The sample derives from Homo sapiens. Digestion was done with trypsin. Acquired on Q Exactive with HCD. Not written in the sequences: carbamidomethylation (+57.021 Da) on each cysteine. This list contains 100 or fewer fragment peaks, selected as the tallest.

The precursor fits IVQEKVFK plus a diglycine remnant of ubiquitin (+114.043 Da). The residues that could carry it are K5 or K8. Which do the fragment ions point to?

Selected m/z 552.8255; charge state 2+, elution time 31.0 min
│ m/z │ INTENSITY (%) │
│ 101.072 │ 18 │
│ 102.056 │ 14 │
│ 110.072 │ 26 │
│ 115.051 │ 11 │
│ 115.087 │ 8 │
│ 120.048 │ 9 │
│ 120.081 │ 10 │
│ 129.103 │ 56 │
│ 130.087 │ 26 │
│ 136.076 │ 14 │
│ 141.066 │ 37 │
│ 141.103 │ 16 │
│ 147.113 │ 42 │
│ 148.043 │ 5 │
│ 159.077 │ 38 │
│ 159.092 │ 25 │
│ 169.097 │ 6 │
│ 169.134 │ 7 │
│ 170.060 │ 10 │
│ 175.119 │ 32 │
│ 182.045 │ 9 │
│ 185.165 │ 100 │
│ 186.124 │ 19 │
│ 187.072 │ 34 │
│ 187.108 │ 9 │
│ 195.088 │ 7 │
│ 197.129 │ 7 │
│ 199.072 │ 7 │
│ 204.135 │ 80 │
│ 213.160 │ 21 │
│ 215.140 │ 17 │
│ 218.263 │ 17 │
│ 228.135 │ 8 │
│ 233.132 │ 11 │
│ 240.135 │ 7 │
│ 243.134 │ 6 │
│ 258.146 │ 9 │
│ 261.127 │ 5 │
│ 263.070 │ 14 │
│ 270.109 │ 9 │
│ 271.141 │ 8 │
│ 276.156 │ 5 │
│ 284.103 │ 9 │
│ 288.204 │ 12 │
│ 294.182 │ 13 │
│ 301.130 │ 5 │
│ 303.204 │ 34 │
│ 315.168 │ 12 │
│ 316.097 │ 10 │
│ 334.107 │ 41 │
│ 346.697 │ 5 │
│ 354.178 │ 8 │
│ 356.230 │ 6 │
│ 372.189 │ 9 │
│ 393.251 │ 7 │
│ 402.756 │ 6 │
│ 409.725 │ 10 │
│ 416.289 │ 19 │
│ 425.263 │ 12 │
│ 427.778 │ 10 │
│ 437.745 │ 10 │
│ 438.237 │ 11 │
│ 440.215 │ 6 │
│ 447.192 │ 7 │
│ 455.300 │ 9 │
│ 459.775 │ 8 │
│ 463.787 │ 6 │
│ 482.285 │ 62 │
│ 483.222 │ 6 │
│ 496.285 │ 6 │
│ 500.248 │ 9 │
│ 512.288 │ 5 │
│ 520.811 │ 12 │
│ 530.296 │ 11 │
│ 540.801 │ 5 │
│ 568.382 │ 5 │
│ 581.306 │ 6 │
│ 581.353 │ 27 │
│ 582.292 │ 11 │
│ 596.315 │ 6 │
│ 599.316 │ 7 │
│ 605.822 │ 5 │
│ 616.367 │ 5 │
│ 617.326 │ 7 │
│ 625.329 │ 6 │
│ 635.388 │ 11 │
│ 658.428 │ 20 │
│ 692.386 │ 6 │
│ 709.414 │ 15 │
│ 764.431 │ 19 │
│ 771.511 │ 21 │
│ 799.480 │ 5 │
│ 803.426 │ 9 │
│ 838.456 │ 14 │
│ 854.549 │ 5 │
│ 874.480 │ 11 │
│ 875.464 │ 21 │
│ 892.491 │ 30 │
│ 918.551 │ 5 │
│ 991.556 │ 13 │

When tested against y1 at 147.113, y2 at 294.182 and y3 at 393.251, the placement at K5 holds and the placement at K8 does not. Answer: K5 (IVQEK[+114.0429]VFK).

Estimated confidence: confident, 99%
Assignments:
- 185.165: a2
- 129.103: y1-H2O
- 147.113: y1
- 892.491: y6
- 130.087: y1-NH3
- 213.160: b2
- 875.464: y6-NH3
- 764.431: y5
- 101.072: Q immonium
- 102.056: E immonium
- 991.556: y7
- 294.182: y2
- 438.237: y6-NH3(2+)
- 635.388: y4
- 874.480: y6-H2O
- 120.081: F immonium
- 437.745: y6-H2O(2+)
- 500.248: QEK[+114.0429] internal
- 393.251: y3
- 599.316: VQEK[+114.0429] internal
- 496.285: y7(2+)